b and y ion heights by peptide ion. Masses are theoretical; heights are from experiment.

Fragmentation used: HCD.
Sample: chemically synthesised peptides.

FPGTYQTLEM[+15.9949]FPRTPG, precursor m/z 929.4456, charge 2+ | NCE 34
x:173.092 | rel:219 | annotation:y2+
x:245.128 | rel:328 | annotation:b2+
x:274.140 | rel:70 | annotation:y3+
x:302.150 | rel:280 | annotation:b3+
x:403.198 | rel:241 | annotation:b4+
x:430.241 | rel:99 | annotation:y4+
x:527.294 | rel:999 | annotation:y5+
x:566.261 | rel:115 | annotation:b5+
x:674.362 | rel:461 | annotation:y6+
x:694.320 | rel:96 | annotation:b6+
x:792.879 | rel:60 | annotation:b13++
x:795.367 | rel:53 | annotation:b7+
x:821.397 | rel:313 | annotation:y7+
x:855.911 | rel:284 | annotation:y15++
x:908.451 | rel:53 | annotation:b8+
x:950.440 | rel:369 | annotation:y8+
x:1037.494 | rel:64 | annotation:b9+
x:1063.524 | rel:356 | annotation:y9+
x:1164.572 | rel:579 | annotation:y10+
x:1292.630 | rel:344 | annotation:y11+
x:1455.694 | rel:216 | annotation:y12+
x:1556.741 | rel:75 | annotation:y13+
x:1613.763 | rel:205 | annotation:y14+

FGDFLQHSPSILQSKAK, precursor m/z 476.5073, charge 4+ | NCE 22
x:147.113 | rel:20 | annotation:y1+
x:205.097 | rel:115 | annotation:b2+
x:217.142 | rel:5 | annotation:y4++
x:218.150 | rel:15 | annotation:y2+
x:281.171 | rel:35 | annotation:y5++
x:320.124 | rel:85 | annotation:b3+
x:324.534 | rel:5 | annotation:y9+++
x:337.713 | rel:102 | annotation:y6++
x:346.245 | rel:18 | annotation:y3+
x:394.255 | rel:14 | annotation:y7++
x:399.231 | rel:42 | annotation:y11+++
x:423.201 | rel:21 | annotation:b7++
x:433.277 | rel:164 | annotation:y4+
x:437.771 | rel:6 | annotation:y8++
x:441.917 | rel:18 | annotation:y12+++
x:466.717 | rel:33 | annotation:b8++
x:479.612 | rel:59 | annotation:y13+++
x:486.298 | rel:120 | annotation:y9++
x:515.243 | rel:4 | annotation:b9++
x:528.635 | rel:145 | annotation:y14+++
x:529.814 | rel:90 | annotation:y10++
x:558.759 | rel:131 | annotation:b10++
x:561.336 | rel:299 | annotation:y5+
x:566.977 | rel:425 | annotation:y15+++
x:585.984 | rel:999 | annotation:y16+++
x:598.343 | rel:110 | annotation:y11++
x:615.301 | rel:87 | annotation:b11++
x:662.373 | rel:43 | annotation:y12++
x:671.843 | rel:18 | annotation:b12++
x:674.420 | rel:118 | annotation:y6+
x:708.335 | rel:10 | annotation:b6+
x:718.915 | rel:50 | annotation:y13++
x:787.504 | rel:13 | annotation:y7+
x:792.449 | rel:16 | annotation:y14++
x:874.536 | rel:5 | annotation:y8+
x:932.426 | rel:4 | annotation:b8+
x:971.588 | rel:6 | annotation:y9+
x:1116.511 | rel:24 | annotation:b10+
x:1229.595 | rel:6 | annotation:b11+

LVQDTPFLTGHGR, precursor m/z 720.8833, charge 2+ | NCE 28
x:175.119 | rel:44 | annotation:y1+
x:213.160 | rel:133 | annotation:b2+
x:232.140 | rel:54 | annotation:y2+
x:341.218 | rel:102 | annotation:b3+
x:369.199 | rel:29 | annotation:y3+
x:394.214 | rel:4 | annotation:y7++
x:426.221 | rel:112 | annotation:y4+
x:442.741 | rel:59 | annotation:y8++
x:456.245 | rel:75 | annotation:b4+
x:493.264 | rel:73 | annotation:y9++
x:527.268 | rel:149 | annotation:y5+
x:550.778 | rel:17 | annotation:y10++
x:557.293 | rel:145 | annotation:b5+
x:614.807 | rel:298 | annotation:y11++
x:640.353 | rel:77 | annotation:y6+
x:664.341 | rel:84 | annotation:y12++
x:787.421 | rel:50 | annotation:y7+
x:801.414 | rel:11 | annotation:b7+
x:884.474 | rel:999 | annotation:y8+
x:914.498 | rel:8 | annotation:b8+
x:985.521 | rel:170 | annotation:y9+
x:1015.546 | rel:5 | annotation:b9+
x:1100.548 | rel:221 | annotation:y10+
x:1209.626 | rel:11 | annotation:b11+
x:1228.607 | rel:157 | annotation:y11+
x:1266.648 | rel:4 | annotation:b12+
x:1327.675 | rel:5 | annotation:y12+